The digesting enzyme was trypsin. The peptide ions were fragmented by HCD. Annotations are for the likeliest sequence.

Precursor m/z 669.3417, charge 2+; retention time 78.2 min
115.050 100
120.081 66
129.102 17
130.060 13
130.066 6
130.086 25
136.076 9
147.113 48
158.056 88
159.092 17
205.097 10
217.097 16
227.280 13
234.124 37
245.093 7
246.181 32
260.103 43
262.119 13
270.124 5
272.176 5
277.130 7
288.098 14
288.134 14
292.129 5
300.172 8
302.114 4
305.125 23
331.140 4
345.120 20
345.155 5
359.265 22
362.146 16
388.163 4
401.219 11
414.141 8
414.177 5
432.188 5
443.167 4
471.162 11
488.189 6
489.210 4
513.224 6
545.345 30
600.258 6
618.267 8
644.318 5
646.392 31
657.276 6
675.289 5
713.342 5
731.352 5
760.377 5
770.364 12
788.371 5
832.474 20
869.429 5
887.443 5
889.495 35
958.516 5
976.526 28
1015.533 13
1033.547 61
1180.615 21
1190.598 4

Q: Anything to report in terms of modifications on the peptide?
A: Yes (carbamylation on the N-terminus).

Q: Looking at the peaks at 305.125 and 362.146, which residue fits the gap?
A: The distance between the peaks is 57.021, which fits the residue mass of glycine (G), 57.021.

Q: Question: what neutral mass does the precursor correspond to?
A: M = (m/z − 1.00728) × 2 = 1336.669 Da.

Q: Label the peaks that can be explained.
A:
120.081,F immonium
129.102,y1-H2O
130.060,a1
130.086,y1-NH3
147.113,y1
158.056,b1
159.092,W immonium
205.097,internal FG
246.181,y2
270.124,internal WT-H2O
272.176,internal WL-CO
277.130,a2
288.098,b2-NH3
288.134,internal WT
292.129,internal FGS
300.172,internal WL
305.125,b2
331.140,internal SGW
345.120,b3-NH3
345.155,internal GWT
359.265,y3
362.146,b3
388.163,internal GSGW
401.219,internal TWL
432.188,internal SGWT
488.189,b5-H2O
545.345,y4
646.392,y5
832.474,y6
889.495,y7
958.516,y8-H2O
976.526,y8
1015.533,y9-H2O
1033.547,y9
1180.615,y10

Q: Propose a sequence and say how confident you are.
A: (+43.01)-NFGSGWTWLVK (0.85)

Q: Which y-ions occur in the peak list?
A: y1, y2, y3, y4, y5, y6, y7, y8, y9 and y10.

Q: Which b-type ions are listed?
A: b1, b2 and b3.